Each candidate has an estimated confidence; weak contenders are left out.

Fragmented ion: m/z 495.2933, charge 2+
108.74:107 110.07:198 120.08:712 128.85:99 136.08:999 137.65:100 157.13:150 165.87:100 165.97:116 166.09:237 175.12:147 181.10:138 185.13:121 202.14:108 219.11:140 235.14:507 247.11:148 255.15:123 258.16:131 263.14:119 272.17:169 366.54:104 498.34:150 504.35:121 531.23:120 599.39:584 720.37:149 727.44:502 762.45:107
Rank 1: VYQTIIPR (99%)
Theoretical neutral mass: 988.5706 Da
Error: +1.5 ppm
Explained intensity: 51%
Bonds covered: 5 of 7
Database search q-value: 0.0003
Precursor neutral mass: 988.572 Da
Residues the ladder does not order: V1-Y2
Annotation: y1 = 175.12, y2 = 272.17, y4 = 498.34, y5 = 599.39, y6 = 727.44, b2 = 263.14, y2-17 = 255.15, a2 = 235.14, imm. Y = 136.08

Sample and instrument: The sample comes from Bacillus amyloliquefaciens. Conditions of this sample: strain: Ba168 (CGMCC 6462); material: culture supernatant proteins; medium: inorganic nitrogen medium (glucose, ammonium sulfate); time: 72 h; extract: ammonium sulfate precipitate, tryptic digest. Digestion protease: trypsin. Instrument = Q Exactive.